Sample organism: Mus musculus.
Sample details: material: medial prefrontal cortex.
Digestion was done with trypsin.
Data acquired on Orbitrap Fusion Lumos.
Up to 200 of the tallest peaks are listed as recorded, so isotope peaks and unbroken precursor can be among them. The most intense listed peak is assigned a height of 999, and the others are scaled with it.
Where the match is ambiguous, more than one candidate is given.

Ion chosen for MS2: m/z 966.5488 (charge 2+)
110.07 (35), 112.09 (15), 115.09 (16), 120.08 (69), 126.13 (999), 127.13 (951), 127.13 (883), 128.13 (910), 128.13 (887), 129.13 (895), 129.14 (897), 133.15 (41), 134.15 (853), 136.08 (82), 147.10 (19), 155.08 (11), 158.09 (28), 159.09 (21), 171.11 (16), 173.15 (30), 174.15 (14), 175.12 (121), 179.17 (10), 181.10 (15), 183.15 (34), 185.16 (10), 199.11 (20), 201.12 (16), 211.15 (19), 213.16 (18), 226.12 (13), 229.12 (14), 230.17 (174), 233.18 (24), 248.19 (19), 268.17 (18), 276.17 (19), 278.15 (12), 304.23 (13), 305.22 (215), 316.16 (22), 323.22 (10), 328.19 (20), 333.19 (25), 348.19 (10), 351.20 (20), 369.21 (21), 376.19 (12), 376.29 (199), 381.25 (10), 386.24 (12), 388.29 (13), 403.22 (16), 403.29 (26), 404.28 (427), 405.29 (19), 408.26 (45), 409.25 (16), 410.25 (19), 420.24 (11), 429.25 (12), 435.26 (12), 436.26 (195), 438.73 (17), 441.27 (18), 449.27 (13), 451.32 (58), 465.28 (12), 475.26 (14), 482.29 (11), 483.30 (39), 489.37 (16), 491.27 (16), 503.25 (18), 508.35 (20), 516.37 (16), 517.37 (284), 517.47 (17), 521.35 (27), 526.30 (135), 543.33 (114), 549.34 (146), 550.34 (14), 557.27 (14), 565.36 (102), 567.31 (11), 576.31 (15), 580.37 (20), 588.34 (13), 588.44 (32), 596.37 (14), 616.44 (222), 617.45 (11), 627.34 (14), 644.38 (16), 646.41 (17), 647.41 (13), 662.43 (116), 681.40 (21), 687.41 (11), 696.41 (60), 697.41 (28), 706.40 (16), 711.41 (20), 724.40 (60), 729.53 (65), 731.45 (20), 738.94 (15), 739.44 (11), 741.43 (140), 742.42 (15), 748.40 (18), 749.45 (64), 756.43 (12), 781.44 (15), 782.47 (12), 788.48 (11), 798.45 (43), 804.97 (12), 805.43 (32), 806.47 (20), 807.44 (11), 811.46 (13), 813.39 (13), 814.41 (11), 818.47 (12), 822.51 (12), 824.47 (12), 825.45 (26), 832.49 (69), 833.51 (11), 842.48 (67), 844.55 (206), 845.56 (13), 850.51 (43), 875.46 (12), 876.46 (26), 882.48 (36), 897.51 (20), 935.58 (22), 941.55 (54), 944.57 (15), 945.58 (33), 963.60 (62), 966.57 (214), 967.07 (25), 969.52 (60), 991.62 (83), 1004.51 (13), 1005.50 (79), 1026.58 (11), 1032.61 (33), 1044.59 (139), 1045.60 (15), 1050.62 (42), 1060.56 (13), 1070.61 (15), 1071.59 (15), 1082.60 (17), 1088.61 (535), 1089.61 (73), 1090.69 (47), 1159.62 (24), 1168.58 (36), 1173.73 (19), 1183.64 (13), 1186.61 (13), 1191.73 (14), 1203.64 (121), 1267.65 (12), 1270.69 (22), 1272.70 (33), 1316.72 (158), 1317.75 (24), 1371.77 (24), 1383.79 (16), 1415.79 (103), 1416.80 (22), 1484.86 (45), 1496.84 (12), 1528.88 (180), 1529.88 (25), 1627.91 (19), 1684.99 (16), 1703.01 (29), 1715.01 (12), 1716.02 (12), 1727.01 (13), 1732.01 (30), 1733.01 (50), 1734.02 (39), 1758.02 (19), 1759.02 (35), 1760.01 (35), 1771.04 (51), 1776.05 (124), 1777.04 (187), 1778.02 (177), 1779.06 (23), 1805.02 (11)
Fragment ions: 451.32 y1+, 508.35 y2+, 565.36 y3+, 696.41 y4+, 882.48 y5+, 969.52 y6+, 1082.60 y7+, 1183.64 y8+, 1270.69 y9+, 1496.84 y11+, 436.26 b1+, 549.34 b2+, 662.43 b3+, 749.45 b4+, 850.51 b5+, 1050.62 b7+, 731.45 b4-H2O+, 832.49 b5-H2O+, 945.58 b6-H2O+, 1032.61 b7-H2O+, 408.26 a1+, 521.35 a2+, 822.51 a5+, 159.09 imm. W, 305.22 intact tag, 126.13 reporter, 127.13 reporter, 127.13 reporter, 128.13 reporter, 128.13 reporter, 129.13 reporter, 129.14 reporter, 133.15 reporter, 134.15 reporter, 550.34 b2+ M+1, 697.41 y4+ M+1
ID: (tmtpro)-MILSTISWMGGK(tmtpro) (90%)
Molecular formula: C75[13C]14H148N16[15N]4O22S2 | Monoisotopic mass: 1931.0870 Da | Explained intensity: 55% | Cleavages seen: 11 of 11 | Protein match: Cell cycle control protein 50A (Tmem30a, Q8VEK0) | Location: 313-324 | Measured neutral mass: 1931.083 Da | Order taken from the database: none
Looks chimeric with: (tmtpro)-WGEAGAEYVVESTGVFTTMEK(tmtpro) [z=3] - 711.41 y3+, 748.40 b4+, 876.46 b6+, 1005.50 b7+